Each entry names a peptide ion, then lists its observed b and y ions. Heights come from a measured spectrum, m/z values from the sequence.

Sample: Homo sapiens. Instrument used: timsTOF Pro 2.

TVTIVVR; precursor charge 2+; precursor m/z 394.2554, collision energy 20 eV
274.187  8% (y2)
302.171  11% (b3)
373.256  24% (y3)
486.340  22% (y4)
587.388  100% (y5)
613.392  7% (b6)
686.456  11% (y6)

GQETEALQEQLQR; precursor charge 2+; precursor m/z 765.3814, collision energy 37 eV
303.178  99% (y2)
315.130  65% (b3)
416.178  84% (b4)
416.262  63% (y3)
544.320  72% (y4)
545.220  84% (b5)
616.257  63% (b6)
673.363  100% (y5)
729.341  63% (b7)
801.421  69% (y6)
857.400  46% (b8)
914.505  95% (y7)
985.543  94% (y8)
1114.585  88% (y9)
1215.633  49% (y10)
1344.675  30% (y11)

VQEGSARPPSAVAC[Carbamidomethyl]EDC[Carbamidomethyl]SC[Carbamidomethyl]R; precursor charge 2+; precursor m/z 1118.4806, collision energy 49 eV
697.239  32% (y5)
728.369  56% (b7)
986.312  100% (y7)
1057.350  39% (y8)
1314.487  50% (y11)

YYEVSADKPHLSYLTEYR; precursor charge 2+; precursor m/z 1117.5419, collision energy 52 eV
327.134  89% (b2)
338.182  69% (y2)
456.177  80% (b3)
555.245  95% (b4)
642.277  50% (b5)
681.357  63% (y5)
828.341  77% (b7)
931.452  100% (y7)
1044.536  27% (y8)
1278.648  43% (y10)
1406.743  66% (y11)

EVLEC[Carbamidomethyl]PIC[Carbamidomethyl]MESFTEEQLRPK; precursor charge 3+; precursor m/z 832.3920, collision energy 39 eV
244.166  47% (y2)
400.267  34% (y3)
471.245  20% (b4)
513.351  50% (y4)
631.276  44% (b5)
641.409  20% (y5)
682.346  52% (y11²⁺)
770.452  36% (y6)
827.882  39% (y13²⁺)
884.424  52% (y14²⁺)
932.950  99% (y15²⁺)
1000.542  37% (y8)
1012.966  100% (y16²⁺)
1077.487  49% (y17²⁺)
1134.029  36% (y18²⁺)
1147.611  58% (y9)
1234.643  33% (y10)
1363.685  30% (y11)
1494.726  9% (y12)

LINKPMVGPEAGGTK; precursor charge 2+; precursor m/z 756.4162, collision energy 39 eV
341.218  33% (b3)
362.203  67% (y4)
433.241  96% (y5)
469.313  62% (b4)
566.366  33% (b5)
659.336  33% (y7)
697.407  17% (b6)
716.357  100% (y8)
796.475  25% (b7)
815.426  60% (y9)
946.466  73% (y10)
1043.519  68% (y11)
1171.614  34% (y12)
1285.657  24% (y13)

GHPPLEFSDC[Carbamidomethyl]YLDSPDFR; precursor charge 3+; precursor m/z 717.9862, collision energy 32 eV
534.267  88% (y4)
621.299  100% (y5)
736.326  90% (y6)
849.410  97% (y7)
882.383  73% (y14²⁺)
980.447  96% (b9)
1140.478  89% (b10)
1172.504  87% (y9)

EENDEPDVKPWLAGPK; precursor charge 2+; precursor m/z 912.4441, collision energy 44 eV
372.224  100% (y4)
373.135  50% (b3)
485.308  34% (y5)
488.162  76% (b4)
617.205  34% (b5)
671.388  28% (y6)
768.440  34% (y7)
829.285  32% (b7)
896.535  52% (y8)
928.353  31% (b8)
995.604  29% (y9)
1207.683  34% (y11)
1336.726  4% (y12)
1565.796  33% (y14)

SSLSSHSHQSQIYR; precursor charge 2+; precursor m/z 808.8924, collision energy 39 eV
338.182  36% (y2)
451.266  51% (y3)
666.357  31% (y5)
686.310  100% (b7)
931.474  38% (y7)
951.428  30% (b9)
1018.506  35% (y8)

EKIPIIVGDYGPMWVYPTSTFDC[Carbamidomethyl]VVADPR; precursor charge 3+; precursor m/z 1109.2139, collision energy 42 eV
387.199  72% (y3)
557.304  47% (y5)
581.366  61% (b5)
694.450  48% (b6)
732.843  61% (y13²⁺)
793.518  39% (b7)
816.403  76% (y7)
849.950  60% (b15²⁺)
931.482  100% (b16²⁺)
965.567  33% (b9)
1078.499  56% (y9)
1099.506  71% (y19²⁺)
1267.062  44% (y22²⁺)
1464.679  38% (y13)
1698.892  50% (b15)

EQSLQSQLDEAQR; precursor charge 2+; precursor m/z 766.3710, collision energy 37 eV
345.140  38% (b3)
374.215  100% (y3)
503.257  79% (y4)
586.283  62% (b5)
618.284  55% (y5)
731.368  63% (y6)
859.427  52% (y7)
946.459  56% (y8)
1074.517  40% (y9)
1187.601  61% (y10)
1274.634  38% (y11)